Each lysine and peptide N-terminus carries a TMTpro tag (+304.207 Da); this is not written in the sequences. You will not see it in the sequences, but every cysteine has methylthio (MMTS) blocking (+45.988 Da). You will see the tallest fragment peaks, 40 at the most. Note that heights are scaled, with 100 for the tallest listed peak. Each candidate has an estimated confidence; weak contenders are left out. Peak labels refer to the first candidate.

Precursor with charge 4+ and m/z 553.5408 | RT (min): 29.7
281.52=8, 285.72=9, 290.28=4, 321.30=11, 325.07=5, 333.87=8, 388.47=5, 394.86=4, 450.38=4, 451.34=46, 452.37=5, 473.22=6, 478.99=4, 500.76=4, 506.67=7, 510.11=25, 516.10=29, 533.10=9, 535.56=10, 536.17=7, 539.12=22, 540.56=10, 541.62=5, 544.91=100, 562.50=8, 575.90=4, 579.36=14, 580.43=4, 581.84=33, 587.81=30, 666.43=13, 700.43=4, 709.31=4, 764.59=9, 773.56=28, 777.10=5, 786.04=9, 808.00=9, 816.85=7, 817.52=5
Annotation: y1 = 451.34 | y2 = 579.36 | y2 2+ = 290.28 | y3 = 666.43 | y3 2+ = 333.87 | y12 2+ = 786.04 | b2 2+ = 285.72 | b3 2+ = 321.30 | b4 2+ = 394.86 | b11 2+ = 709.31 | b12 2+ = 773.56 | b12 3+ = 516.10 | b13 2+ = 816.85 | b13 3+ = 544.91 | b12-H2O 2+ = 764.59 | b13-H2O 2+ = 808.00 | b14 3+ or y14-H2O 3+ = 587.81 | y1 M+1 = 452.37 | y2 M+1 = 580.43
Putative peptide: QHAFSSHSSGSQSQK
Assignment confidence: 0.99
PTMs: only the fixed ones; Calculated mass: 2210.1325 Da; Share of listed intensity explained: 65%; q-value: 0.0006; Precursor neutral mass: 2210.134 Da; Order not fixed by the main ion series: Q1-H2, S5-S11

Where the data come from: Sampled organism(s): Homo sapiens. Proteolytic enzyme: trypsin. The spectra come from Orbitrap Fusion Lumos, and fragmentation was by CID. Fragment tolerance: 0.5 m/z.